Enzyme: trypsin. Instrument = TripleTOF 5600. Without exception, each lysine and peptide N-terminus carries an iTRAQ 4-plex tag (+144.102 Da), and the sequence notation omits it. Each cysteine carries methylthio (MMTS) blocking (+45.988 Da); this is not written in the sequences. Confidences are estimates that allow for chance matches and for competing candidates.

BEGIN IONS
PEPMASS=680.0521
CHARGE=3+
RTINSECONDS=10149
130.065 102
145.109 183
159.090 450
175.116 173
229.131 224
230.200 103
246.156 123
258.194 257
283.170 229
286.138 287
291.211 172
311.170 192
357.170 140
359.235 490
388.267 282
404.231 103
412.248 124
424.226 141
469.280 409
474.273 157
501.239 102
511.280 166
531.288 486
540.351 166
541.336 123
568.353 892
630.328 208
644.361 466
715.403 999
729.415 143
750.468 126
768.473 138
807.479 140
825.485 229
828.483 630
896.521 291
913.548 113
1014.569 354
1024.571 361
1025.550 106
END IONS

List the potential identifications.
LPGGVLSGAQWLALGDIAR (high)

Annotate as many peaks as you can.
145.109 [tag ion] | 159.090 [imm(W)] | 175.116 [y1] | 229.131 [y2-NH3] | 230.200 [a1] | 246.156 [y2] | 258.194 [b1] | 286.138 [LGD internal] | 311.170 [PGGV internal] | 357.170 [ALGD internal] | 359.235 [y3] | 469.280 [b4] | 474.273 [y4] | 511.280 [PGGVLS internal] | 531.288 [y5] | 568.353 [b5] | 644.361 [y6] | 715.403 [y7] | 750.468 [b7-H2O] | 768.473 [b7] | 807.479 [b8-H2O] | 825.485 [b8] | 828.483 [y8] | 896.521 [b9] | 1014.569 [y9] | 1024.571 [b10]

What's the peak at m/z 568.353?
Assignment for m/z 568.353: b5, i.e. the first 5 residues (LPGGV), charge 1+.

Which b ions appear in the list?
b1, b4, b5, b7, b8, b9 and b10.